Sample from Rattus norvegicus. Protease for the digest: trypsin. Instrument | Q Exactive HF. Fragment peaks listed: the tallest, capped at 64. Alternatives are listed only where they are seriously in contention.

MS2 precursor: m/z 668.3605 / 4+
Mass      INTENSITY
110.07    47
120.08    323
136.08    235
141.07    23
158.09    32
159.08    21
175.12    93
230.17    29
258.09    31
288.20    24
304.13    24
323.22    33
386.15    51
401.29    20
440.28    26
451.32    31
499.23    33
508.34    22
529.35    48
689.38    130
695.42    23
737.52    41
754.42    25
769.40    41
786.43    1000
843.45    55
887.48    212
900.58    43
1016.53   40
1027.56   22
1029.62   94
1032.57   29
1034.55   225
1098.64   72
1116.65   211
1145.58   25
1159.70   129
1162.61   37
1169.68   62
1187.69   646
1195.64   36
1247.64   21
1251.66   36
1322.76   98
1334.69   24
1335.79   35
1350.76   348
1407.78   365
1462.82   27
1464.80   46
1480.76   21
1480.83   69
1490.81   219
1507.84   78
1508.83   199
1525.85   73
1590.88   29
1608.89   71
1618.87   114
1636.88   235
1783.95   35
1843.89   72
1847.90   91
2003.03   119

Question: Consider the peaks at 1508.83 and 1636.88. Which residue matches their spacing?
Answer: The step is 128.05; glutamine (Q) has residue mass 128.06 and matches it.

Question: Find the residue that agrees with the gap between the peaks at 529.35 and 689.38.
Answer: Difference 160.03, in line with cysteine (C) with carbamidomethylation (residue mass 160.03).

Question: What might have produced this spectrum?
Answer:
1. (tmtpro)-K(tmtpro)YESAYGTQFTPC(cam)QLLR, very high

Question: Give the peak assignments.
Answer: 786.43 -> y6 | 1187.69 -> b5 | 1407.78 -> b7 | 1350.76 -> b6 | 120.08 -> immonium F | 1636.88 -> b9 | 136.08 -> immonium Y | 1034.55 -> y8 | 1490.81 -> b8-H2O | 887.48 -> y7 | 1116.65 -> b4 | 1508.83 -> b8 | 689.38 -> y5 | 1159.70 -> a5 | 1618.87 -> b9-H2O | 1322.76 -> a6 | 1029.62 -> b3 | 175.12 -> y1 | 1098.64 -> b4-H2O | 1608.89 -> a9 | 1480.83 -> a8 | 1169.68 -> b5-H2O | 386.15 -> internal PC(cam)Q | 529.35 -> y4 | 900.58 -> b2 | 737.52 -> b1 | 769.40 -> y6-NH3 | 1016.53 -> y8-H2O | 1162.61 -> y9 | 1783.95 -> b10 | 499.23 -> internal PC(cam)QL | 158.09 -> y1-NH3 | 258.09 -> internal PC(cam) | 1145.58 -> y9-NH3 | 288.20 -> y2 | 141.07 -> internal SA-H2O | 159.08 -> internal SA | 401.29 -> y3

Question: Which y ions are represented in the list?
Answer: y1, y2, y3, y4, y5, y6, y7, y8 and y9.

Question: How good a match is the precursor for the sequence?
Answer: Theory gives m/z 668.3606; the error is then -0.1 ppm.

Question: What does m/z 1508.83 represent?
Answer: m/z 1508.83 corresponds to b8, i.e. the first 8 residues (KYESAYGT), charge 1+.

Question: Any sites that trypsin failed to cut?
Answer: 1: after K1.